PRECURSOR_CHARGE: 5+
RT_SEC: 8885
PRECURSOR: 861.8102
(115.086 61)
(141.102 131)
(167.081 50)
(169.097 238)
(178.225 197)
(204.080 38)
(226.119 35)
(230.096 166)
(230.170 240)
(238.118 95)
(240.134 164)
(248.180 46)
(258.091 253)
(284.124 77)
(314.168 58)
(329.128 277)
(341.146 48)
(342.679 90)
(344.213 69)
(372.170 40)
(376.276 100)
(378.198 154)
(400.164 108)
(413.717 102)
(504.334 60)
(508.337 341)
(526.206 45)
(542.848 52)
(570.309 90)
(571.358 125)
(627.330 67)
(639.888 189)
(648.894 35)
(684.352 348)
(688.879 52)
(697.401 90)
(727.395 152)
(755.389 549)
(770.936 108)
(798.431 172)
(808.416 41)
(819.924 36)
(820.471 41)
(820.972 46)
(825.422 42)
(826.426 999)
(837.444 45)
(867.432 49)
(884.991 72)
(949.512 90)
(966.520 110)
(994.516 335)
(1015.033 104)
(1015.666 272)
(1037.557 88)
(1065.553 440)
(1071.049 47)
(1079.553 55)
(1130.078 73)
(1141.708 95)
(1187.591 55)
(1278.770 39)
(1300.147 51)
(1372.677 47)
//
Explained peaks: y1 +K(tmt) = 376.276, y2 +Q = 504.334, y5 +PGK(tmt) = 1015.666, y5^2 = 508.337, y8^2 +HGS(ph) = 688.879, y10^2 +FD = 819.924, b2 +(tmt)-GG = 344.213, b4 +PE = 570.309, b5 +G = 627.330, b6 +G = 684.352, b7 +A = 755.389, b8 +A = 826.426, b10 +PA = 994.516, b11 +A = 1065.553, y6-H3PO4^2 = 542.848, y7-H3PO4 = 1141.708, y7-H3PO4^2 = 571.358, y8-H3PO4 = 1278.770, y8-H3PO4^2 = 639.888, y9-H3PO4^2 = 697.401, y10-H3PO4^2 = 770.936, y11-H3PO4^2 = 820.471, y12-H3PO4^2 = 884.991, y13-H3PO4^2 = 949.512, y14-H3PO4^2 = 1015.033, y15-H3PO4^2 = 1079.553, y16-H3PO4^2 = 1130.078, y17-H3PO4^2 = 1187.591, y20-H3PO4^2 = 1300.147, b8-H2O = 808.416, a7 = 727.395, a8 = 798.431, a10 = 966.520, a11 = 1037.557, AP-CO internal = 141.102, AP internal = 169.097, GPA internal = 226.119, PC(cam)-CO internal = 230.096, AAP internal = 240.134, PC(cam) internal = 258.091, GPE internal = 284.124, APC(cam) internal = 329.128, GPEG internal = 341.146, FDH internal = 400.164, tag ion = 230.170, y11-H3PO4^2 isotope = 820.972
Best hit: (tmt)-GGPEGGAAPAAPC(cam)AAGSGPADTEMEEVFDHGS(ph)PGK(tmt)QK(tmt), 99%
Modifications: a TMT 6/10/11-plex tag on the N-terminus, carbamidomethylation on C13, phosphorylation on S32, a TMT 6/10/11-plex tag on K35 and a TMT 6/10/11-plex tag on K37 | Calculated mass: 4304.0124 Da | Matched intensity: 86% | Backbone bonds with an ion: 13 of 36 | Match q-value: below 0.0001 | Protein match: SWI/SNF-related matrix-associated actin-dependent regulator of chromatin subfamily A member 5 (Smarca5, Q91ZW3) | Location: 34-70 | Organism: Mus musculus | Order not fixed by the main ion series: G1-G2, P3-E4, P9-A10, P12-V27, F28-D29, H30-S32, P33-K35

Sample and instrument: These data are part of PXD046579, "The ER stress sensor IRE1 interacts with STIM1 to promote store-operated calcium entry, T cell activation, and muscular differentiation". Sampled organism(s): Mus musculus. Phosphoproteomic comparison of IRE1 knockout mouse embryonic fibroblasts with knockout cells re-expressing HA-tagged IRE1, grown in 25 mM glucose medium. Biological replicates of both genotypes were TMT-labelled, pooled and analysed in a single multiplexed run after phosphopeptide enrichment. Recorded for this sample: strain: mouse embryonic fibroblasts; material: cells; medium: 25 mM glucose medium; extract: Fe-NTA phosphopeptide enrichment; mixed genotypes: IRE1 knockout and IRE1 knockout with IRE1-HA re-expression. Protease for the digest: trypsin. The instrument was Orbitrap Fusion Lumos, and the fragmentation method was HCD.